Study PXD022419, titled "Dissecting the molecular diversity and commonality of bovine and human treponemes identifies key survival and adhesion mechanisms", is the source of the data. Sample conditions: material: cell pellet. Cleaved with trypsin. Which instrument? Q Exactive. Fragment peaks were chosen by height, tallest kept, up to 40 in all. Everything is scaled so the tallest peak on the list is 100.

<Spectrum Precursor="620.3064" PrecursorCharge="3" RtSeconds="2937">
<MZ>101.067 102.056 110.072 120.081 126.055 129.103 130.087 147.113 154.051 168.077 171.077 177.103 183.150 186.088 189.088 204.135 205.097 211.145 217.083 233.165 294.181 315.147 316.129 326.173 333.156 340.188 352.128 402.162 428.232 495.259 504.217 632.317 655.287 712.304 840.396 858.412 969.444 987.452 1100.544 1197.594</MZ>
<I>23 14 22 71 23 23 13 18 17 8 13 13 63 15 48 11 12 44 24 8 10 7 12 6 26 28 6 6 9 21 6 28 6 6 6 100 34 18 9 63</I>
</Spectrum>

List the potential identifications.
SEQGFIPLEPEHGSFGK
Confidence in the match: firm, 99%

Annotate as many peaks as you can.
147.113 [y1]; 204.135 [y2]; 495.259 [y5]; 632.317 [y6]; 858.412 [y8]; 987.452 [y9]; 1100.544 [y10]; 1197.594 [y11]; 217.083 [b2]; 402.162 [b4]; 129.103 [y1-H2O]; 130.087 [y1-NH3]; 840.396 [y8-H2O]; 969.444 [y9-H2O]; 189.088 [a2]; 177.103 [GF-CO internal]; 183.150 [IP-CO internal]; 186.088 [QG internal]; 205.097 [GF internal]; 211.145 [IP internal]; 333.156 [QGF internal]; 340.188 [PLE internal]; 655.287 [PEHGSF internal]; 102.056 [imm(E)]; 110.072 [imm(H)]; 120.081 [imm(F)]